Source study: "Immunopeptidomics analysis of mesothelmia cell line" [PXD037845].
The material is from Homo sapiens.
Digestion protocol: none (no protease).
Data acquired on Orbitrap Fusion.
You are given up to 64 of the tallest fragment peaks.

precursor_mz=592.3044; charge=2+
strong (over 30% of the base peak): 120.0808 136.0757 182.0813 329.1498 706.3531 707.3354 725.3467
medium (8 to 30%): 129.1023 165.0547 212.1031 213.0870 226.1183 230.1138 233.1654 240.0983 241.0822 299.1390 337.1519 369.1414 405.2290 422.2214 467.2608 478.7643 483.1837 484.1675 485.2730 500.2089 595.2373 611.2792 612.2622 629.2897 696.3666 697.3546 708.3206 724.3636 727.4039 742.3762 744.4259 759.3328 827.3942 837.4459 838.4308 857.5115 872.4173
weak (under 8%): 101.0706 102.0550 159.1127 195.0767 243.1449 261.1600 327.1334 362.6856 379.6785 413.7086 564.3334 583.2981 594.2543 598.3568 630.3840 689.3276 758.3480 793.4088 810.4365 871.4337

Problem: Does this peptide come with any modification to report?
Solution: Nope.

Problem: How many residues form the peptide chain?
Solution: Number of residues: 9.

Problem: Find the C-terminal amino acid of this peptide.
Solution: Y, tyrosine.

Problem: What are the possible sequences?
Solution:
1) QEENKILFY - 99%

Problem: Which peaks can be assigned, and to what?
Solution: a1 (101.0706); Imm-E (102.0550); Imm-F (120.0808); Imm-Y (136.0757); y1 (182.0813); a2 (230.1138); LF-CO internal (233.1654); b2-H2O (240.0983); b2-NH3 (241.0822); NK internal (243.1449); LF internal (261.1600); y2 (329.1498); b6-H2O^2 (362.6856); b3-H2O (369.1414); b4-H2O (483.1837); b4-NH3 (484.1675); ENKI internal (485.2730); precursor-H2O^2 (583.2981); b5-H2O (611.2792); b5-NH3 (612.2622); b5 (629.2897); b6-H2O (724.3636); b6-NH3 (725.3467); b6 (742.3762); b7-H2O (837.4459); b7-NH3 (838.4308)

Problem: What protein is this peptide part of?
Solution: Vacuolar fusion protein CCZ1 homolog (CCZ1, P86791), residues 40 to 48.

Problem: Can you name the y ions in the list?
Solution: y1 and y2.

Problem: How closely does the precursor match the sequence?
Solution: Taking 592.3033 as the calculated m/z, the error equals +1.8 ppm.

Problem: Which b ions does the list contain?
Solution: b5 and b6.